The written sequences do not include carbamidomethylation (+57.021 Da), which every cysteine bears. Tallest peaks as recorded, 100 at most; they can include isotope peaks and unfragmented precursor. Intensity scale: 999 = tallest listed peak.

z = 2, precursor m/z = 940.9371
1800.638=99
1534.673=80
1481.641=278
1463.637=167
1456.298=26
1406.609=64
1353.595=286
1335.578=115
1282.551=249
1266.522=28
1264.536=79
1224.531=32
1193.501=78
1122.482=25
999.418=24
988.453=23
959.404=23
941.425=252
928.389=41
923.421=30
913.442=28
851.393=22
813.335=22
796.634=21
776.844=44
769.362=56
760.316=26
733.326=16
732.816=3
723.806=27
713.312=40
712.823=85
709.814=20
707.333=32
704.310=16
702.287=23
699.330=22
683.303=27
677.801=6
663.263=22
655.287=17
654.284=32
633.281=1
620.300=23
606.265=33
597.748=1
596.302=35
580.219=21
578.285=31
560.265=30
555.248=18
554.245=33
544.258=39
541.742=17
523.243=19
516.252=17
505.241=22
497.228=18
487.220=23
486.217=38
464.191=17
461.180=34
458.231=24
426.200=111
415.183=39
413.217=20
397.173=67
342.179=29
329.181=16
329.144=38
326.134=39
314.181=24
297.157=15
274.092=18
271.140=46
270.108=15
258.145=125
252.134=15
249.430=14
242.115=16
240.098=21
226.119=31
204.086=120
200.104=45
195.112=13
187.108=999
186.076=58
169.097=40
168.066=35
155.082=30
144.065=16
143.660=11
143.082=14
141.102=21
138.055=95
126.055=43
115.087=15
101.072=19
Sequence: SSGPPPPSGSSGSEAAAGAAAPA - 99%
Mods: none
Theoretical neutral mass: 1879.8548 Da
Precursor mass error: +2.6 ppm
Share of listed intensity explained: 56%
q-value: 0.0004
Measured neutral mass: 1879.860 Da
Order taken from the database: S1-P4, G9-S10, S11-A15, A17-G18, P22-A23
Fragment matches: {"115.09": "AA-CO internal", "143.08": "AA internal", "155.08": "GP internal", "169.10": "y2-H2O", "187.11": "y2", "195.11": "PP internal", "200.10": "AAG internal", "252.13": "GPP internal", "258.15": "y3", "271.14": "AAAG internal", "329.14": "b4", "329.18": "y4", "426.20": "b5", "505.24": "b6-H2O", "523.24": "b6", "620.30": "b7", "707.33": "b8", "851.39": "b10", "1193.50": "b14-H2O", "1264.54": "b15-H2O", "1282.55": "b15", "1335.58": "b16-H2O", "1353.60": "b16", "1406.61": "b17-H2O", "1463.64": "b18-H2O", "1481.64": "b18", "1534.67": "b19-H2O"}

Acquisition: Sample: Mus musculus. Keep in mind that nobody digested this sample with a protease before measuring it. Measured on Q Exactive.